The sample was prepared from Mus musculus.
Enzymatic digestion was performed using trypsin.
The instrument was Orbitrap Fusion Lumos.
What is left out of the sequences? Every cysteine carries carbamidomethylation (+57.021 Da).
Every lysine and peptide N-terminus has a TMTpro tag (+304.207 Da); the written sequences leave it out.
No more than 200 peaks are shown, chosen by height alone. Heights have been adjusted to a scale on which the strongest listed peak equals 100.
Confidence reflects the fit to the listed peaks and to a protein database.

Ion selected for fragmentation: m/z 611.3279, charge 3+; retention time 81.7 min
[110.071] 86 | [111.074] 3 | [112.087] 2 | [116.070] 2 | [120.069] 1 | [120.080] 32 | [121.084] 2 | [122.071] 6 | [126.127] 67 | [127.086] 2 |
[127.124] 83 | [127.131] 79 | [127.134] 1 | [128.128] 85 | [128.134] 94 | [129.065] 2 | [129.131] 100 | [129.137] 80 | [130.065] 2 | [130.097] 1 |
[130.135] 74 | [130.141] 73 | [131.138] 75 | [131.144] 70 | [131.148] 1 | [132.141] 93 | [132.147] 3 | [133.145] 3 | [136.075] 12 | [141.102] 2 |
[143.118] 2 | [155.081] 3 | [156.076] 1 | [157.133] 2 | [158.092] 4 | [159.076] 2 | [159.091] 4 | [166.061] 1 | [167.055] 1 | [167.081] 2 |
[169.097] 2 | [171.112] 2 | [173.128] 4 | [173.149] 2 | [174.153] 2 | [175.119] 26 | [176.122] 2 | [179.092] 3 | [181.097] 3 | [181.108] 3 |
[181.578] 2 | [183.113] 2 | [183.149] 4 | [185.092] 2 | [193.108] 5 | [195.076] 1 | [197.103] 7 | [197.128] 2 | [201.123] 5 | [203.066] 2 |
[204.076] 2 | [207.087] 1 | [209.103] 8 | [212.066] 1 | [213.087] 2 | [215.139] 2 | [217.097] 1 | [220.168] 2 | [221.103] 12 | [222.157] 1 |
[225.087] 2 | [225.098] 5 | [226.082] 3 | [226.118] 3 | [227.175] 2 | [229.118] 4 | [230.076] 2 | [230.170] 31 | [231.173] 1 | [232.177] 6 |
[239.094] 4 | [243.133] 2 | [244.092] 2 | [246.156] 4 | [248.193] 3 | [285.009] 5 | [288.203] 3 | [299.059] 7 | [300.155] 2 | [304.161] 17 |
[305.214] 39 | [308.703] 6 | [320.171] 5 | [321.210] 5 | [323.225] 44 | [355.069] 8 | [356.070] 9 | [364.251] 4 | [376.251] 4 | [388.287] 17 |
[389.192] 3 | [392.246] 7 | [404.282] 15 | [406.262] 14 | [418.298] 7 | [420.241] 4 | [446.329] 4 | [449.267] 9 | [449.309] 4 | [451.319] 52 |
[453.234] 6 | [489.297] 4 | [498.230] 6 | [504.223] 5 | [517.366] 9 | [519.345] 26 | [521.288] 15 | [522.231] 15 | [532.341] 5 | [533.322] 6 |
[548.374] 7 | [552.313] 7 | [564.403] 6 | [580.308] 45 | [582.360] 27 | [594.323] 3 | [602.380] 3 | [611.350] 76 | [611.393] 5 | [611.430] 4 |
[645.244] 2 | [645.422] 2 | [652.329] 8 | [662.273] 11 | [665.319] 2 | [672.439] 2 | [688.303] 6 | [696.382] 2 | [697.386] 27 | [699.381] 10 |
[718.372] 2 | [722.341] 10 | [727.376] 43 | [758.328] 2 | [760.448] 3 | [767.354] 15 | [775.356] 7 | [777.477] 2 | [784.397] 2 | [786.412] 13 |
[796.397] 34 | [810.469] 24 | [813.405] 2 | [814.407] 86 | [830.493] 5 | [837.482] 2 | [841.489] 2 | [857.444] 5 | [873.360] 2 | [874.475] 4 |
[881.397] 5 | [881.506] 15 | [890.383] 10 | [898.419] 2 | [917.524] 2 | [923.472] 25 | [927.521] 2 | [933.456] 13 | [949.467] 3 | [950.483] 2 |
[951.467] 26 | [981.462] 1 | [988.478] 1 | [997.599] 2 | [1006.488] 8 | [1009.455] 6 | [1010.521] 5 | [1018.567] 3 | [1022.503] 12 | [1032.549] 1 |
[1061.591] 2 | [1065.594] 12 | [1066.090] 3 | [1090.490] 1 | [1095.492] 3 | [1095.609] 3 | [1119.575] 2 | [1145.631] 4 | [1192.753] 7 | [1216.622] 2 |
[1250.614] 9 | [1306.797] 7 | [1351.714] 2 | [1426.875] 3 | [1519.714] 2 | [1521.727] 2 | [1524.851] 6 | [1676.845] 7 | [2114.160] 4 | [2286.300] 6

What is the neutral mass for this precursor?
1830.962 Da, obtained as 3 × (m/z − 1.00728).

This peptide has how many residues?
Residues: 11.

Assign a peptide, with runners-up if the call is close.
#1 SGMFSHALDMK [99%]

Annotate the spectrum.
451.319: y1 | 582.360: y2 | 697.386: y3 | 810.469: y4 | 881.506: y5 | 1018.567: y6 | 392.246: b1 | 449.267: b2 | 580.308: b3 | 727.376: b4 | 814.407: b5 | 951.467: b6 | 1022.503: b7 | 1250.614: b9 | 796.397: b5-H2O | 933.456: b6-H2O | 364.251: a1 | 552.313: a3 | 699.381: a4 | 786.412: a5 | 923.472: a6 | 181.108: HA-CO internal | 197.103: SH-CO internal | 201.123: LD-CO internal | 207.087: SH-H2O internal | 209.103: HA internal | 225.098: SH internal | 229.118: LD internal | 300.155: ALD internal | 110.071: immonium H | 120.080: immonium F | 305.214: cleaved tag | 126.127: reporter ion | 127.124: reporter ion | 127.131: reporter ion | 127.134: reporter ion | 128.128: reporter ion | 128.134: reporter ion | 129.131: reporter ion | 129.137: reporter ion | 130.135: reporter ion | 130.141: reporter ion | 131.138: reporter ion | 131.144: reporter ion | 131.148: reporter ion | 132.141: reporter ion | 132.147: reporter ion | 133.145: reporter ion | 111.074: immonium H isotope | 121.084: immonium F isotope
Probably mixed in: VLAGDKNFITAEELRR [z=4] - 175.119: y1 | 517.366: b2 | 645.422: b4 | 760.448: b5 | 874.475: y7 | 1192.753: b6 | 1306.797: b7